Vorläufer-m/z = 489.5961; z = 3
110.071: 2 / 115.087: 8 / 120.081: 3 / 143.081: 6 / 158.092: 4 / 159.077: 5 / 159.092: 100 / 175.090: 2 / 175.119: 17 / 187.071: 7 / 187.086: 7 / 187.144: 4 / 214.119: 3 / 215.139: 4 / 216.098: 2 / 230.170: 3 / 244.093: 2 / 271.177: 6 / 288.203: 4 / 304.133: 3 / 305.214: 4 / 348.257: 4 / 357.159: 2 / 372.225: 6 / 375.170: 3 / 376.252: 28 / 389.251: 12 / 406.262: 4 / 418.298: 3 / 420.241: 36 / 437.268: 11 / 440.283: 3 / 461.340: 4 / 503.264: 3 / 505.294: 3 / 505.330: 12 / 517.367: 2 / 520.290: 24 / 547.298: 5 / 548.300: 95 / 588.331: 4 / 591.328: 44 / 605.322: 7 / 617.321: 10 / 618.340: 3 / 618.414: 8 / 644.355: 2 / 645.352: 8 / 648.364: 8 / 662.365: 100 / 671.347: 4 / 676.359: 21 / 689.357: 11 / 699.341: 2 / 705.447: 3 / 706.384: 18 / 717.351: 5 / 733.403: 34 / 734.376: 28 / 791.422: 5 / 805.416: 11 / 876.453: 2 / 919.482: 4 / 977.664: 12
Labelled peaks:
115.087 → internal AA-CO
143.081 → internal AA
158.092 → y1-NH3
159.092 → imm(W)
175.119 → y1
187.144 → internal TL-CO
214.119 → internal AAA
215.139 → internal TL
271.177 → y2-NH3
288.203 → y2
304.133 → internal AMT
305.214 → whole tag
372.225 → y3-NH3
375.170 → internal AAMT
389.251 → y3
420.241 → b1
503.264 → y4-NH3
520.290 → y4
548.300 → b2
591.328 → y5
644.355 → y6-H2O
662.365 → y6
706.384 → a3
717.351 → b3-NH3
733.403 → y7
734.376 → b3
805.416 → b4
876.453 → b5
919.482 → y8
Match: [TMTpro]-DQWAAAMTLR - secure
Modifications: a TMTpro tag on the N-terminus | Formula: C58[13C]7H104N16[15N]2O18S | Calculated mass: 1465.7672 Da | Precursor mass error: -0.5 ppm | Protein: Ubiquitin-conjugating enzyme E2 K (Ube2k, A0A8I6A356) | Residues: 169-178 | Organism: Rattus norvegicus | Observed mass: 1465.766 Da | Order taken from the database: none

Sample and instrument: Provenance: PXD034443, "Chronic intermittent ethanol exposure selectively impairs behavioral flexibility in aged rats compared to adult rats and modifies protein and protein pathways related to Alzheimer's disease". The sample under study is from Rattus norvegicus. Sample details: material: hippocampus; time: young adult (8 weeks old at start); tmt mix: ethanol gavage and water gavage rats; fraction: 6. Enzymatic digestion was performed using trypsin. Instrument = Q Exactive HF.